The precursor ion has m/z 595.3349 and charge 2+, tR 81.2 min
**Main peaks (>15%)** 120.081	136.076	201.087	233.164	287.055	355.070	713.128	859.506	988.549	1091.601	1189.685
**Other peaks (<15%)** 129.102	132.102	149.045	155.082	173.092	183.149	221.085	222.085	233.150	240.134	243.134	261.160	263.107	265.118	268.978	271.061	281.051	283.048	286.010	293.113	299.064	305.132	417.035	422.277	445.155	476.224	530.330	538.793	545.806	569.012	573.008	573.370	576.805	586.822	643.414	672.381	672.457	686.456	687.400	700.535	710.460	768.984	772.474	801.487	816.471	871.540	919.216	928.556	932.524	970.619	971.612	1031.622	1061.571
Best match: KEMDLSVVRL
Conf.: fairly confident
PTMs: none; Molecular formula: C51H92N14O16S; Calculated monoisotopic mass: 1188.6536 Da; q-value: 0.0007; Precursor neutral mass: 1188.655 Da
Labelled peaks:
- y1, 132.102
- y5, 573.370
- y6, 686.456
- y7, 801.487
- y8, 932.524
- y9, 1061.571
- b2-H2O, 240.134
- precursor-NH3++, 586.822

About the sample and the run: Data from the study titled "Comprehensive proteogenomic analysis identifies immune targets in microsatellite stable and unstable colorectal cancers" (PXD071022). Organism(s): Homo sapiens. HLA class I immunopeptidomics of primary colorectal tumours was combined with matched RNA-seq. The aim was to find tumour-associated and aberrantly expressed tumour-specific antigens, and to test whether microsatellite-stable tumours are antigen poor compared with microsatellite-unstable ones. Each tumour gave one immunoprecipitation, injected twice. Experimental condition: material: primary tumor tissue (colon); clinical group: colorectal adenocarcinoma; extract: HLA class I peptides (W6/32 immunoprecipitation). No digest: the peptides were measured without adding a protease. Measurements were performed with Orbitrap Ascend as the instrument.